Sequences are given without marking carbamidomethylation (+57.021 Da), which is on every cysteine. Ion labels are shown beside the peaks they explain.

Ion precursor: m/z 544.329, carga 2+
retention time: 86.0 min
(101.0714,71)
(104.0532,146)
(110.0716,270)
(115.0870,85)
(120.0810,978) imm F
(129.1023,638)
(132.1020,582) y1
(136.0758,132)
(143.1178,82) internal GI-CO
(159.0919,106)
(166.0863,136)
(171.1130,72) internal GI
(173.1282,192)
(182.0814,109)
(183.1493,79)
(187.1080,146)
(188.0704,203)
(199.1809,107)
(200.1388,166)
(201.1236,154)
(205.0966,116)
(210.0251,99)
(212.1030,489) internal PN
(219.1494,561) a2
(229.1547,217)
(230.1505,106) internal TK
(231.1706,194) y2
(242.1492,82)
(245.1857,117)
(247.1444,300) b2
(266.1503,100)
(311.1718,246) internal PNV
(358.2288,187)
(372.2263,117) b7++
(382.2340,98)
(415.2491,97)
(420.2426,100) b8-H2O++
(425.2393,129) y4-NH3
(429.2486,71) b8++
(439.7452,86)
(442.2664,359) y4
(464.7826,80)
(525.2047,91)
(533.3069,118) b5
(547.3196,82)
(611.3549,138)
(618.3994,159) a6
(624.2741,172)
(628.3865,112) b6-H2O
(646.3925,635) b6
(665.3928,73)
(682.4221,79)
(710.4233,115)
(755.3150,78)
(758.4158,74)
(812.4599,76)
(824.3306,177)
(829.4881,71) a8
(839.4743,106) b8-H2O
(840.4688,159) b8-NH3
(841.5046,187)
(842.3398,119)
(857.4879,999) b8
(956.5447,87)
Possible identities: {"VFTKGIPNVL": "firm"}
Mods: none; Calculated mass: 1086.6437 Da; Matched intensity: 55%; Cleavages seen: 6 of 9; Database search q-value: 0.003; Source protein: Cytochrome b-c1 complex subunit 8 (UQCRQ, O14949); Position in protein: 30-39; Measured neutral mass: 1086.643 Da; Termini: one end was not made by the enzyme

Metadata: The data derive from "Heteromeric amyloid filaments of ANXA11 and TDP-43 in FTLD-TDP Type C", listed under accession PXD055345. Sample: Homo sapiens. Experimental condition: material: prefrontal cortex, sarkosyl-insoluble filament extract; clinical group: FTLD-TDP type C; extract: sarkosyl-insoluble, chymotrypsin digest; fraction: 3. Protein cleavage by chymotrypsin. Mass spectrometer: Q Exactive Plus. Fragmentation method: HCD.